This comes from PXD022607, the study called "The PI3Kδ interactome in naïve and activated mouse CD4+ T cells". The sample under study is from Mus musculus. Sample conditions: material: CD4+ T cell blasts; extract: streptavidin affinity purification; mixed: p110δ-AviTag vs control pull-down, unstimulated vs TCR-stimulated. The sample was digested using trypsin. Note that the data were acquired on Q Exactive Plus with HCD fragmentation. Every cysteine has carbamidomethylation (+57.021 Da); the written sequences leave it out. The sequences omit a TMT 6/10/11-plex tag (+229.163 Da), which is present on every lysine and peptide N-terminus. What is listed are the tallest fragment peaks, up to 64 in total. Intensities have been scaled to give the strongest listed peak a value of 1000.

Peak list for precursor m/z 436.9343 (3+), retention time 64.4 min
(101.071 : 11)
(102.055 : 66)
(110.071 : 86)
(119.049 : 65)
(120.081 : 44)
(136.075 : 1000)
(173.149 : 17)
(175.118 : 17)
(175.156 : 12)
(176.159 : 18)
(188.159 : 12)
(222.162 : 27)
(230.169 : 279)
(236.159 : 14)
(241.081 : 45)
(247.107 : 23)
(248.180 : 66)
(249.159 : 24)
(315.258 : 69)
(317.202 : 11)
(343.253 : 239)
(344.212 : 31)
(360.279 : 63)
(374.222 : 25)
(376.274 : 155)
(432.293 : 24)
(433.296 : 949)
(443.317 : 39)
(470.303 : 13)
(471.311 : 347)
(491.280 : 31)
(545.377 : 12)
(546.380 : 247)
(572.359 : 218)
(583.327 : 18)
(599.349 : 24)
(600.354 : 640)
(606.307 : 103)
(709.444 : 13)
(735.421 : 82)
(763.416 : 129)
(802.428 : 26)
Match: LQEYLGK (confident)
Modifications: only the fixed ones
Molecular formula: C55[13C]8H103N11[15N]2O16
Precursor error: -3.4 ppm
Matched intensity: 84%
Bonds covered: 6 of 6
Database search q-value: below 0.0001
From protein: La-related protein 1 (Larp1, Q6ZQ58)
Residues: 988-994
Precursor neutral mass: 1307.781 Da
Fragment annotation:
| m/z | ion |
|---|---|
| 101.071 | immonium Q |
| 102.055 | immonium E |
| 136.075 | immonium Y |
| 230.169 | intact tag |
| 315.258 | a1 |
| 343.253 | b1 |
| 376.274 | y1 |
| 433.296 | y2 |
| 443.317 | a2 |
| 471.311 | b2 |
| 546.380 | y3 |
| 572.359 | a3 |
| 583.327 | b3-17 |
| 600.354 | b3 |
| 709.444 | y4 |
| 735.421 | a4 |
| 763.416 | b4 |